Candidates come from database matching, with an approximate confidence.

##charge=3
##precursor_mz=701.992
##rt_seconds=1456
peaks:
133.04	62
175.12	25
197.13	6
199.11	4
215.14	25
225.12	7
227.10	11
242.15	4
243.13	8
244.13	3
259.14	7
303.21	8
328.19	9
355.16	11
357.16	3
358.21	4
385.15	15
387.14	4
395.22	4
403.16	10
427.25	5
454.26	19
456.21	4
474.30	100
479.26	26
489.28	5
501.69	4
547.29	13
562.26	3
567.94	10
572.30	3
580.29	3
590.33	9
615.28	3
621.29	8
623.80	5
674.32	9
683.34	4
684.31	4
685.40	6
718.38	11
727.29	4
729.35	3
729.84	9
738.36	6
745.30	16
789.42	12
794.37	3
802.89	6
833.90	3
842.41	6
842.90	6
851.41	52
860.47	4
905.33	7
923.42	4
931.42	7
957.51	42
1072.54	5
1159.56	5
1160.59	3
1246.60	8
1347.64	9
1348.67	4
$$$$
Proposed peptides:
- ELC[Carbamidomethyl]PEQTSSDPAAQTGEKR: almost certain
Formula: C84H138N26O35S
Monoisotopic mass: 2102.9539 Da
Cleavages seen: 16 of 18
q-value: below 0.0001
Source protein: Apolipoprotein M (A0A8C4EC96)
Protein's organism: Dicentrarchus labrax
Neutral mass: 2102.954 Da
Order not shown by the fragments: E1-L2, G16-E17
Assigned peaks: 175.12 -> y1, 303.21 -> y2, 489.28 -> y4, 590.33 -> y5, 718.38 -> y6, 789.42 -> y7, 395.22 -> y7 2+, 860.47 -> y8, 957.51 -> y9, 479.26 -> y9 2+, 1072.54 -> y10, 1159.56 -> y11, 580.29 -> y11 2+, 1246.60 -> y12, 623.80 -> y12 2+, 1347.64 -> y13, 674.32 -> y13 2+, 738.36 -> y14 2+, 802.89 -> y15 2+, 851.41 -> y16 2+, 567.94 -> y16 3+, 931.42 -> y17 2+, 621.29 -> y17 3+, 243.13 -> b2, 403.16 -> b3, 729.35 -> y14-H2O 2+, 729.84 -> y14-NH3 2+, 794.37 -> y15-NH3 2+, 842.41 -> y16-H2O 2+, 842.90 -> y16-NH3 2+, 225.12 -> b2-H2O, 385.15 -> b3-H2O, 215.14 -> a2, 199.11 -> int PE-CO, 227.10 -> int PE, 355.16 -> int PEQ, 456.21 -> int PEQT, 133.04 -> Imm-C(cam)

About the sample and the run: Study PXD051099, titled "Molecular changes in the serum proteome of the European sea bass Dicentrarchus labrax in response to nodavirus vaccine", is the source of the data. The sample is from Dicentrarchus labrax. Sample details: material: blood serum. Protease used: trypsin. The measurements were made on Orbitrap Exploris 480.